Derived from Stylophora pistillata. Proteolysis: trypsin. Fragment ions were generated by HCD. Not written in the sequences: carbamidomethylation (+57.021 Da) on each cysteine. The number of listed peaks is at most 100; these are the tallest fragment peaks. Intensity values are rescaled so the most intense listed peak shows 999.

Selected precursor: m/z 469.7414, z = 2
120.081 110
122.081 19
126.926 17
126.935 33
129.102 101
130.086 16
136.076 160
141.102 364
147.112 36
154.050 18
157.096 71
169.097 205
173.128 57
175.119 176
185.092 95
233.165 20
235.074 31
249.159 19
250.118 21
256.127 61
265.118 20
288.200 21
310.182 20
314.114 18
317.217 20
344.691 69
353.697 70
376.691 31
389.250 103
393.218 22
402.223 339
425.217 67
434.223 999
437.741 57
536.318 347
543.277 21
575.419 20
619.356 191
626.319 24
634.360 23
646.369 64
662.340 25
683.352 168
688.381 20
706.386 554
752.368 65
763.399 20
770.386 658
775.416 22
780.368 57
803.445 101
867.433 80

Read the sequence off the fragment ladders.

Precursor neutral mass is 937.468 Da (m/z 469.7414, charge state 2+).

Beginning at water plus a proton (19.018), read the y ions from the C-terminus:
y1 175.119: +156.101 = R
y2 288.200: +113.081 = L/I
y3 389.250: +101.050 = T
y4 536.318: +147.068 = F
y5 683.352: +147.034 = M(+15.99)
y6 770.386: +87.034 = S
y7 867.433: +97.047 = P
MH+ exceeds the last y ion by 71.04, corresponding to A

For the b series, read from the N-terminus and start from a proton (1.007):
b2 169.097: +168.090 = a gap, perhaps A + P
b3 256.127: +87.030 = S

It matches APSM[+15.9949]FTIR, which is 937.469 Da by calculation. Note that the steps do not separate L from I.

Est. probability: 99%
Fragment annotation:
175.119 y1 +R
288.200 y2 +I
389.250 y3 +T
536.318 y4 +F
683.352 y5 +M[+15.9949]
770.386 y6 +S
867.433 y7 +P
434.223 y7^2
169.097 b2 +AP
256.127 b3 +S
619.356 y5-64
706.386 y6-64
752.368 y6-18
376.691 y6-18^2
402.223 y7-64^2
425.217 y7-18^2
141.102 a2
437.741 precursor-64^2
157.096 internal PS-28
185.092 internal PS
235.074 internal SM[+15.9949]
120.081 imm. F
Looks chimeric with: KDGELTEAM[+15.9949]VGLK [z=3] - y1 147.112, y3 317.217, b5 543.277, y6 634.360, y7 763.399